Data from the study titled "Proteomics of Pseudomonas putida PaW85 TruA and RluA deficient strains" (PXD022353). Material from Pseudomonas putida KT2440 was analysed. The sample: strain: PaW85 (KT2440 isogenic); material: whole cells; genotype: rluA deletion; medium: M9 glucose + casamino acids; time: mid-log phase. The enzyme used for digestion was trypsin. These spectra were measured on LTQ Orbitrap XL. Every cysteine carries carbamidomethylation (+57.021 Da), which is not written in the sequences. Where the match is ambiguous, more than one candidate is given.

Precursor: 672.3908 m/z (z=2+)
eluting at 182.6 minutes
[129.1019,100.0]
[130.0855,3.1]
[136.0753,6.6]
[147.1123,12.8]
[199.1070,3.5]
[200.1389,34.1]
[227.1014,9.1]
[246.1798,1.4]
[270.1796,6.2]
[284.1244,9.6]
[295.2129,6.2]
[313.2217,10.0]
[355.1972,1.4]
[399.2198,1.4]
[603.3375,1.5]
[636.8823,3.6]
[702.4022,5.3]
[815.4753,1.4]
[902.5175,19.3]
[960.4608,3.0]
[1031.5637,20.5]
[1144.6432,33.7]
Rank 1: AKLESLVEDLVK
Estimated confidence: 99%
Modifications: none; Elemental formula: C60H106N14O20; Monoisotopic mass: 1342.7708 Da; Precursor mass error: -2.8 ppm; Bonds covered: 9 of 11; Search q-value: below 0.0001; Source protein: Chaperone protein DnaK (dnaK, Q88DU2); Protein positions: 303-314
Peaks accounted for: 129.1019: y(1)-H2O, 130.0855: y(1)-NH3, 147.1123: y(1), 200.1389: b(2), 246.1798: y(2), 295.2129: b(3)-H2O, 313.2217: b(3), 603.3375: y(5), 636.8823: y(11)^2, 702.4022: y(6), 815.4753: y(7), 902.5175: y(8), 1031.5637: y(9), 1144.6432: y(10)